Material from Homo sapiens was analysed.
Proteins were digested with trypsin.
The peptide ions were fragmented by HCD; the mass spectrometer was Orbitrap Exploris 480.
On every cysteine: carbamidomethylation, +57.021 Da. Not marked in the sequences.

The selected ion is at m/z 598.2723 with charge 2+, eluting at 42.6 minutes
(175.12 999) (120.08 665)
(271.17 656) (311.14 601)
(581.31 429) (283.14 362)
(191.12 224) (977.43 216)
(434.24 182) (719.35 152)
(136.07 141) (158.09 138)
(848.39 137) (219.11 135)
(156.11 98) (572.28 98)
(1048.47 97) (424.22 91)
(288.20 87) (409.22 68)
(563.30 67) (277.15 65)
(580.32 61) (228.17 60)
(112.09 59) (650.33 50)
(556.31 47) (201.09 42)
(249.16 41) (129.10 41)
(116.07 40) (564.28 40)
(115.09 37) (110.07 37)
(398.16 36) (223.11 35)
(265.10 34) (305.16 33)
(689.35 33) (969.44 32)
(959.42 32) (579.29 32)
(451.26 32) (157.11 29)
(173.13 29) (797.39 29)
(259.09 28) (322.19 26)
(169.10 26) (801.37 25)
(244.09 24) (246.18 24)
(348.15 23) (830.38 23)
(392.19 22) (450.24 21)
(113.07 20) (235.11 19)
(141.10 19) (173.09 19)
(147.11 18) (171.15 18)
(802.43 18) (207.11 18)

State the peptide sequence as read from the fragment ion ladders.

Precursor m/z 598.2723 at 2+ works out to 1194.530 Da neutral mass.

y ions: C-terminus first, starting mass water plus a proton (19.018):
y1 175.12: +156.10 = R
y2 322.19: +147.07 = F
y3 409.22: +87.03 = S
y4 572.28: +163.06 = Y
y5 719.35: +147.07 = F
y6 848.39: +129.04 = E
y7 977.43: +129.04 = E
y8 1048.47: +71.04 = A
Step from the last y ion to MH+: 147.07 = F

b ions read from the N-terminal end; the starting point is a proton (1.007):
b2 219.11: +218.10 = perhaps A + F (order unknown)
b3 348.15: +129.04 = E

The matched peptide reads FAEEFYSFR and has a calculated mass of 1194.535 Da.

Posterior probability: 99%
Identified fragments: 175.12: y1 +R | 322.19: y2 +F | 409.22: y3 +S | 572.28: y4 +Y | 719.35: y5 +F | 848.39: y6 +E | 977.43: y7 +E | 1048.47: y8 +A | 219.11: b2 +FA | 348.15: b3 +E | 157.11: y1-H2O | 158.09: y1-NH3 | 305.16: y2-NH3 | 392.19: y3-NH3 | 830.38: y6-H2O | 959.42: y7-H2O | 191.12: a2 | 173.09: int(AE-CO) | 201.09: int(AE) | 207.11: int(SF-CO) | 235.11: int(SF) | 259.09: int(EE) | 283.14: int(FY-CO) | 311.14: int(FY) | 112.09: Imm-R-NH3 | 120.08: Imm-F | 136.07: Imm-Y